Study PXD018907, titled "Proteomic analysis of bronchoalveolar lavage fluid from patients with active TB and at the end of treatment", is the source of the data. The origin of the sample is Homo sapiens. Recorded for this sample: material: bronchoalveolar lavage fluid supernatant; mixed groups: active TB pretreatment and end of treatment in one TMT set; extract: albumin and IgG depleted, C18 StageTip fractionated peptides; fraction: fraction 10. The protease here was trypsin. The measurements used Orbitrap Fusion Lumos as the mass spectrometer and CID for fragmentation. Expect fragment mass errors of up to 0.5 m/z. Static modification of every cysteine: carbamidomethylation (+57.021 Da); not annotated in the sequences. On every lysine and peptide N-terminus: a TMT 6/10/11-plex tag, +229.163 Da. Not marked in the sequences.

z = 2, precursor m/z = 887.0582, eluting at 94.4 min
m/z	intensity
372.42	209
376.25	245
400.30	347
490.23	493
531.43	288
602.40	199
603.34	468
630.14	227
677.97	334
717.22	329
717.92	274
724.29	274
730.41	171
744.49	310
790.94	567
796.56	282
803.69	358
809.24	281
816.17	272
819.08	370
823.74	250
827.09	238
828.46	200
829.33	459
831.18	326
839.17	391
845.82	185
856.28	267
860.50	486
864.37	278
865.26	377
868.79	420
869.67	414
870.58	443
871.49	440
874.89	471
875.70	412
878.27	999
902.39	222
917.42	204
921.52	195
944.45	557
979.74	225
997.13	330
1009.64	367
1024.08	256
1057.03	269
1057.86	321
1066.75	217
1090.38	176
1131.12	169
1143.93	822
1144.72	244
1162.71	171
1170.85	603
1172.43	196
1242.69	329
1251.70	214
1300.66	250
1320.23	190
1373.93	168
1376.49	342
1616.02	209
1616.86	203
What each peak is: {"376.25": "y1", "490.23": "y2", "603.34": "y3", "829.33": "y5", "1143.93": "y8", "1242.69": "y9", "1373.93": "y10", "400.30": "b2", "531.43": "b3", "630.14": "b4", "717.22": "b5", "944.45": "b7", "1170.85": "b9", "602.40": "a4", "878.27": "precursor-H2O^2+"}
Proposed peptide: AVMVSNILLINK
Posterior probability: 99%
PTMs: only the fixed ones | Molecular formula: C75[13C]8H147N17[15N]2O20S | Calculated monoisotopic mass: 1772.1000 Da | Precursor error: +1.1 ppm | Matched intensity: 31% | Source protein: Guanine deaminase (GDA, Q9Y2T3) | Residues: 346-357 | Observed mass: 1772.102 Da | Stretches of unproven order: A1-V2, N6-I7